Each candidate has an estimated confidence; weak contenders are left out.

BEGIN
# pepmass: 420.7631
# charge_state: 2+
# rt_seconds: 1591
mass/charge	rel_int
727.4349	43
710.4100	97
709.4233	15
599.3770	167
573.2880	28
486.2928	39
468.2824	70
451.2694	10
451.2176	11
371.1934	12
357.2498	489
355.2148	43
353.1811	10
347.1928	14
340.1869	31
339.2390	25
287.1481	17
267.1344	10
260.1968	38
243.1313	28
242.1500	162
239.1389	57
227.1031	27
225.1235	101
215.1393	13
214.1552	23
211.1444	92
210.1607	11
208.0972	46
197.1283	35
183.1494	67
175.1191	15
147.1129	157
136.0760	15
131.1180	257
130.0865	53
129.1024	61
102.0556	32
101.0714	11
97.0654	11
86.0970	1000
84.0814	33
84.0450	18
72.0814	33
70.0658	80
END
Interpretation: LQLEPLK (0.99)
Mods: none
Molecular formula: C39H69N9O11
Calculated monoisotopic mass: 839.5117 Da
Bonds covered: 6 of 6
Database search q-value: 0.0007
Neutral mass: 839.512 Da
Order not fixed by the main ion series: none
Annotation: imm(P) = 70.0658; imm(E-H2O) = 84.0450; imm(K-NH3) = 84.0814; imm(L/I) = 86.0970; imm(Q) = 101.0714; imm(E) = 102.0556; y1-H2O = 129.1024; y1-NH3 = 130.0865; y1 = 147.1129; internal PL-CO = 183.1494; internal PL = 211.1444; a2 = 214.1552; b2-NH3 = 225.1235; internal EP = 227.1031; b2 = 242.1500; y2 = 260.1968; y3-H2O = 339.2390; internal LEP = 340.1869; internal QLE-H2O = 353.1811; y6-H2O++ = 355.2148; y3 = 357.2498; internal QLE = 371.1934; y4-H2O = 468.2824; y4 = 486.2928; y5 = 599.3770; y6-H2O = 709.4233; y6-NH3 = 710.4100; y6 = 727.4349

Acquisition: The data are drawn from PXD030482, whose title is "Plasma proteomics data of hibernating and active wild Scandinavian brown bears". The sample under study is from Ursus arctos arctos. The proteins had been digested by trypsin. Setup: Q Exactive HF, HCD.